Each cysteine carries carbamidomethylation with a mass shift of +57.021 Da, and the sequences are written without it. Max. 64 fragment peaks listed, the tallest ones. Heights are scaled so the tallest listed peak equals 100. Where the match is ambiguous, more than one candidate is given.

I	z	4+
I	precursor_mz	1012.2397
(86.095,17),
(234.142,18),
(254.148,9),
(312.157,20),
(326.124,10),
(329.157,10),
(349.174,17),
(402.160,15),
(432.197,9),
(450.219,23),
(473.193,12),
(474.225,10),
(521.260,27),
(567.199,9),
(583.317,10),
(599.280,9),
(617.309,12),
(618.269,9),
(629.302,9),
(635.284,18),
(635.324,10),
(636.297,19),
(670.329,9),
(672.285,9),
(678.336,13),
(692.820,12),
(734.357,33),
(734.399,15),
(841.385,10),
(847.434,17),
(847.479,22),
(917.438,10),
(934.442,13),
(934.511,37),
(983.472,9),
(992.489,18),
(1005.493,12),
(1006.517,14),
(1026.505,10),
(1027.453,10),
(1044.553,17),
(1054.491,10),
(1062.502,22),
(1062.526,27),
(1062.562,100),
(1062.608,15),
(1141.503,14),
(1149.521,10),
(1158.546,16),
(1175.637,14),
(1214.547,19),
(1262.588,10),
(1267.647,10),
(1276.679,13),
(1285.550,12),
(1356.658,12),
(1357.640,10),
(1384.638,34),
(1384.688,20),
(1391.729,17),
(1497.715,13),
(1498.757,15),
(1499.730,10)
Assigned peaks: 234.142 is y(2); 349.174 is y(3); 450.219 is y(4); 521.260 is y(5); 734.357 is y(7); 1062.526 is y(11); 1175.637 is y(12); 1276.679 is y(13); 1391.729 is y(14); 402.160 is b(4); 473.193 is b(5); 917.438 is b(9); 1054.491 is b(10); 1214.547 is b(11); 1285.550 is b(12); 1384.638 is b(13); 692.820 is b(13)++; 1497.715 is b(14); 1149.521 is b(22)++; 618.269 is y(6)-NH3; 1262.588 is b(24)-H2O++; 1026.505 is a(10); 678.336 is internal PLHCAV; 86.095 is imm L/I
Best candidate: TEGNAFSPLHCAVINDNEGAAEMLIDTLGASIVNATDSK
Assignment confidence: 90%
Mods: only the fixed ones
Intensity explained: 39%
Bonds covered: 18 of 38
Protein: Serine/threonine-protein phosphatase 6 regulatory ankyrin repeat subunit A (ANKRD28, O15084)

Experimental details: Sample from Homo sapiens. The sample: material: induced pluripotent stem cells; strain: 32R1-P32. Proteins were proteolysed with trypsin. The data come from TripleTOF 5600.